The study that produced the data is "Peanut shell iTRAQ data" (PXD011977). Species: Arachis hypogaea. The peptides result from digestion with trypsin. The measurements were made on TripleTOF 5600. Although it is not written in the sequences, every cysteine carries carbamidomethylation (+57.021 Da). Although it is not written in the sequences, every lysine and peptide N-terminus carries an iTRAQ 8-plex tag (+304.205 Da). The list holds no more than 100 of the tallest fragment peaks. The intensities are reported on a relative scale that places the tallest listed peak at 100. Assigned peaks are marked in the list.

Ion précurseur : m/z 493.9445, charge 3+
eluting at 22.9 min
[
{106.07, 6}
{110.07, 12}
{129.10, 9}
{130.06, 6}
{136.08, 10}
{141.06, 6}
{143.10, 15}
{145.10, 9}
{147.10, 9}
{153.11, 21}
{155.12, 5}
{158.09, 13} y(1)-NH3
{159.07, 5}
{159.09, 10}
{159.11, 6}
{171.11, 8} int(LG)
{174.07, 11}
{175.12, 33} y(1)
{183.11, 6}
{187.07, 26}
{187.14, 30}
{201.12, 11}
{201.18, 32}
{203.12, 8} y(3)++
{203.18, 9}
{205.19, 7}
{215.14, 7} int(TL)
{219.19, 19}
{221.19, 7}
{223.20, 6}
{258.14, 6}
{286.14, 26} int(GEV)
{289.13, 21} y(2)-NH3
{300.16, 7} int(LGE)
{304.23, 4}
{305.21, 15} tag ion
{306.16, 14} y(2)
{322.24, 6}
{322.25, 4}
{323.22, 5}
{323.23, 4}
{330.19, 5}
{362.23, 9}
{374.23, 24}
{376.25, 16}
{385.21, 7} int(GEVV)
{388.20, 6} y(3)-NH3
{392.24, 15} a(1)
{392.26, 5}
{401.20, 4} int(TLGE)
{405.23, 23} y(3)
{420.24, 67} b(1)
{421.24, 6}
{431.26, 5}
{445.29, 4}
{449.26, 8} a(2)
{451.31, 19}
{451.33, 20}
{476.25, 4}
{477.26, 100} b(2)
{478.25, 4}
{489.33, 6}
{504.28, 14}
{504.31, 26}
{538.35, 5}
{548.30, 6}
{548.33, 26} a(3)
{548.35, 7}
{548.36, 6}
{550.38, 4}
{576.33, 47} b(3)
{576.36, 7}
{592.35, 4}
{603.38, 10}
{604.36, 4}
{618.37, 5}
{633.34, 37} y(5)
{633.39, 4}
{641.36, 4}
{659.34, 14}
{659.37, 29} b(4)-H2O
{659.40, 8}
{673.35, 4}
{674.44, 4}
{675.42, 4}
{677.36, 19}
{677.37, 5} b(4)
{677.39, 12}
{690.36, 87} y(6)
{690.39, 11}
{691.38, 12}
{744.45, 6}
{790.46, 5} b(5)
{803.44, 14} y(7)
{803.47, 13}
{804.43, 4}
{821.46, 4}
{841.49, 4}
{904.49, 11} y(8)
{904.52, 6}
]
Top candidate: DGVTLGEVVMR
How sure: confident
Modifications: only the fixed ones; Chemical formula: C56[13C]7H110N17[15N]O20S; Calculated mass: 1478.8070 Da; Precursor mass error: +3.2 ppm; Explained intensity: 49%; Backbone bonds with an ion: 9 of 10; Source protein: Acyl-activating enzyme 5, peroxisomal (Ahy_A07g032342, A0A445C6T5); Organism: Arachis hypogaea; Order not fixed by the main ion series: E7-V8